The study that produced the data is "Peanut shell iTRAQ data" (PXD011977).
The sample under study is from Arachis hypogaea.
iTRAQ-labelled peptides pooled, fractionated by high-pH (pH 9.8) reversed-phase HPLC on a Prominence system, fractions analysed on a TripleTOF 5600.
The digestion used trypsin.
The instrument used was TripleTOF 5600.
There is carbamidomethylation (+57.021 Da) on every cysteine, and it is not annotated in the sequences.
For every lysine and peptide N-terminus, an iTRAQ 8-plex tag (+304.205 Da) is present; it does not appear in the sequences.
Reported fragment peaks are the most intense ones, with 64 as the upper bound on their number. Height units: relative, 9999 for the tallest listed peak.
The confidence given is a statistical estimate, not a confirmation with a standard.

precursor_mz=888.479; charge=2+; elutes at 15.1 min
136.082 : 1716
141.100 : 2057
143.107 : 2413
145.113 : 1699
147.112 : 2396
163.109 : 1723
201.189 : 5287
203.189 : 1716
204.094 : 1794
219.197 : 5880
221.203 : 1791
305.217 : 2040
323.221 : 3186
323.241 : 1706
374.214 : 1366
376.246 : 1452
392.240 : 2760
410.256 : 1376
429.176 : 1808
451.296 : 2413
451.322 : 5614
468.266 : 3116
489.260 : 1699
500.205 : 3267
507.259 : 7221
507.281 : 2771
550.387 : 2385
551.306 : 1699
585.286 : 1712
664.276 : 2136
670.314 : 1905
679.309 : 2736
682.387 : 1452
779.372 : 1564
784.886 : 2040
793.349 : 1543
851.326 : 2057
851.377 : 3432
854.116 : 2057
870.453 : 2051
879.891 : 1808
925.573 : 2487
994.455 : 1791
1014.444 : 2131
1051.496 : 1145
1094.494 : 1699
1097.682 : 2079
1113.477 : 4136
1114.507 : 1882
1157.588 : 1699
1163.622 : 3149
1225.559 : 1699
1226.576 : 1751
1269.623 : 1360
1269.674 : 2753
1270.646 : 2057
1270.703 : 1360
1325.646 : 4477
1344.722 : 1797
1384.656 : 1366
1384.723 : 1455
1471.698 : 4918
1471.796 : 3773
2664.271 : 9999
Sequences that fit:
1. SN[+0.9840]GDGDYVLVK - secure, 98%
PTMs: deamidation on N2
Molecular formula: C64[13C]14H126N18[15N]2O26
Theoretical neutral mass: 1774.9563 Da
Matched intensity: 21%
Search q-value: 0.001
Stretches of unproven order: G3-D4, G5-D6, V8-L9
Labelled peaks:
| m/z | ion |
|---|---|
| 451.322 | y1 |
| 1325.646 | b10 |
| 851.377 | b6 |
| 507.281 | b2 |
| 392.240 | b1 |
| 1269.674 | y9 |
| 679.309 | b4 |
| 550.387 | y2 |
| 1014.444 | b7 |
| 1226.576 | b9 |
| 489.260 | b2-H2O |
| 1384.723 | y10 |